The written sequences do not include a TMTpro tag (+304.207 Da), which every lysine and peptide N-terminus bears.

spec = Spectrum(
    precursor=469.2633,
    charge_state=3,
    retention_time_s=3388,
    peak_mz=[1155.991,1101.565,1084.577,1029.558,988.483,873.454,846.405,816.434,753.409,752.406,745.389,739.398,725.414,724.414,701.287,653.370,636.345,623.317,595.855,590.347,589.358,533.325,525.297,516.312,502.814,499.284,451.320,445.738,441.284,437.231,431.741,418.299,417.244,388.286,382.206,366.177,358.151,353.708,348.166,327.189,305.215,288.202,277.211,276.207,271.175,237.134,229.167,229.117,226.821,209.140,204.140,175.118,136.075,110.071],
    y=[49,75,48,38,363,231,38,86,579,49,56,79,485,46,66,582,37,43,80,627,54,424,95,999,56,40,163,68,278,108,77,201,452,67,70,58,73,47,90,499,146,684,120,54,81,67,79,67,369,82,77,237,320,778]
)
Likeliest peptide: LDGYHVEIR (prob. 99%)
Calculated mass: 1404.7686 Da; Explained intensity: 79%; Bonds covered: 8 of 8; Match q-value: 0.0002; Organism: Bdellovibrio bacteriovorus; Neutral mass: 1404.768 Da
Annotation: y1 at 175.118 | y2 at 288.202 | y3 at 417.244 | y4 at 516.312 | y5 at 653.370 | y5(2+) at 327.189 | y6 at 816.434 | y7 at 873.454 | y7(2+) at 437.231 | y8 at 988.483 | b1 at 418.299 | b2 at 533.325 | b3 at 590.347 | b4 at 753.409 | b5(2+) at 445.738 | y2-NH3 at 271.175 | y4-NH3 at 499.284 | y5-NH3 at 636.345 | a4 at 725.414 | int HV-CO at 209.140 | int VE at 229.117 | int HV at 237.134 | int HVE-H2O at 348.166 | int GYH at 358.151 | int HVE at 366.177 | immonium H at 110.071 | immonium Y at 136.075 | intact tag at 305.215

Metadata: Organism: Bdellovibrio bacteriovorus HD100. Proteins were subjected to digestion with trypsin. The mass spectrometer used for acquisition was Orbitrap Fusion Lumos.